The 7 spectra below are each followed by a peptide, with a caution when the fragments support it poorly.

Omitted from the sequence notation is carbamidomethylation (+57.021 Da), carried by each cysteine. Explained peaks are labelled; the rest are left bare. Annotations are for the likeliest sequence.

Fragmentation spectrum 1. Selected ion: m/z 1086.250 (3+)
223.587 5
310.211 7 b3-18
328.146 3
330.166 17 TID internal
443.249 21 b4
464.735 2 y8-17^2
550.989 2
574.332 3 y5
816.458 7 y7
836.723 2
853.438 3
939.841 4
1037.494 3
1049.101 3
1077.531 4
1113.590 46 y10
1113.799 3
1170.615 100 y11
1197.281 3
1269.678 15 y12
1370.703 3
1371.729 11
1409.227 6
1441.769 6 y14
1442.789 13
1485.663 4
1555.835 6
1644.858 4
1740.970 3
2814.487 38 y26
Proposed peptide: ITIDPETYEVKLDGKIATVGPAEELSLAQR
Estimated probability: 0.90
Theoretical neutral mass: 3255.7238 Da | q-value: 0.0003 | Protein's organism: Nitrososphaera viennensis

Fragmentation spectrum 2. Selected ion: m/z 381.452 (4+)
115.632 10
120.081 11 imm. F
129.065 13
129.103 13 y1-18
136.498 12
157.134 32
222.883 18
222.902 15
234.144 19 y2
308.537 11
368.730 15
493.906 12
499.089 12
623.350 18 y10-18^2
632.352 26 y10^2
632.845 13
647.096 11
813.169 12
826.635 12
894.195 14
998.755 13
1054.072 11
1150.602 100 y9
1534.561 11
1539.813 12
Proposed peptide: MGALDCLRKPFSK
Estimated probability: 0.90
Theoretical neutral mass: 1521.7796 Da | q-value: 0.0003 | Protein's organism: Nitrososphaera viennensis

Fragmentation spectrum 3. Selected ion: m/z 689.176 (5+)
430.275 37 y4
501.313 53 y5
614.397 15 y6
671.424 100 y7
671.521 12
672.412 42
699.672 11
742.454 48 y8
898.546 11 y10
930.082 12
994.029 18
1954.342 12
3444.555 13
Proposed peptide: AAQDVEAIKAEADRAYLIGMTGIGVGVAGIAIAAR
Estimated probability: 0.60
Alternative assignments: other, 0.40

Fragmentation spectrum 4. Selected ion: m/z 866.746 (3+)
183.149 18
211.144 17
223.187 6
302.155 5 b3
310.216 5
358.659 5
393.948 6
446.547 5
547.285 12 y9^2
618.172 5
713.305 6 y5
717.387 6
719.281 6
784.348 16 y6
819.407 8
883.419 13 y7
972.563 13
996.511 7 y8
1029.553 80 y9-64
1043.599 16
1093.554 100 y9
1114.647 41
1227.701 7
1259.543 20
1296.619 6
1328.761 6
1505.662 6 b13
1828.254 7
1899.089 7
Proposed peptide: LGMIADKCDEWSVPLVAMM(+15.99)YPR
Estimated probability: 0.50
Alternative assignments: LGMIADKCDEWSVPLVAM(+15.99)MYPR, 0.40
Protein's organism: Nitrososphaera viennensis

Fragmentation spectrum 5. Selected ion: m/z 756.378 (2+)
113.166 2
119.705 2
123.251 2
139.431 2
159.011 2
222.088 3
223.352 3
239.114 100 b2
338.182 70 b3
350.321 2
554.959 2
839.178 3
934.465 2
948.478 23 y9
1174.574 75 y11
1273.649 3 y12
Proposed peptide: THVPEPGVNEAFSK
Estimated probability: 0.60
Alternative assignments: other, 0.40

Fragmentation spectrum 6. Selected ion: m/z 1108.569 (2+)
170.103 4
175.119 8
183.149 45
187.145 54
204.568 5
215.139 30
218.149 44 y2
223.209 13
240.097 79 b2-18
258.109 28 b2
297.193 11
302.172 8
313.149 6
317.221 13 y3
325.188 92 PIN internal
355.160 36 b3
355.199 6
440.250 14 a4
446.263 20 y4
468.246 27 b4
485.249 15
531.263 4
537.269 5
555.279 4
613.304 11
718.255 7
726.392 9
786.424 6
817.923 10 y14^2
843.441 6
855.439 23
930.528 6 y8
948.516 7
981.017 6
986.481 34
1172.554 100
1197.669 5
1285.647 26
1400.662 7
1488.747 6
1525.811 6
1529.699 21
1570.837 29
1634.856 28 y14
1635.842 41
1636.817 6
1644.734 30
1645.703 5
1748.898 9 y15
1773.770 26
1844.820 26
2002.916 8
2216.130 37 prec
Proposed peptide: (+42.01)-SQPINPFEM(+15.99)ALKQLDEVAK
Estimated probability: 0.90
Theoretical neutral mass: 2215.1195 Da | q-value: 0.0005 | Protein's organism: Nitrososphaera viennensis

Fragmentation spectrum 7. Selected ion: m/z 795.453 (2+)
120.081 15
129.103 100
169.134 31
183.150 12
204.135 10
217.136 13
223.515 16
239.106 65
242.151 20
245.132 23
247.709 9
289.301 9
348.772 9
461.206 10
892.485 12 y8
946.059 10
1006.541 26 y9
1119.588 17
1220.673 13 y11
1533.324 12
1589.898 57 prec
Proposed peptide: KLQTLNDVGLGYLR
Estimated probability: 0.60
Alternative assignments: other, 0.40

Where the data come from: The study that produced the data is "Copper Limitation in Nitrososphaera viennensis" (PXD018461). Sample species: Nitrososphaera viennensis EN76. The study examines how the soil ammonia-oxidizing archaeon Nitrososphaera viennensis responds to copper limitation induced by the chelator TETA. Transcriptomics compared copper-limited and copper-replete cultures. Proteomics covered only two copper-limited cultures harvested on day 13, with no control proteomes. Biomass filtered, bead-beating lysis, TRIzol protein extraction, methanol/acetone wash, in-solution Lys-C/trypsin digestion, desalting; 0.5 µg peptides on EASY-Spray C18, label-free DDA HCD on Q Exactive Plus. Peptides were produced with trypsin as the protease. Instrument used: Q Exactive Plus. The software merged each recognised isotope cluster into one peak at charge 1.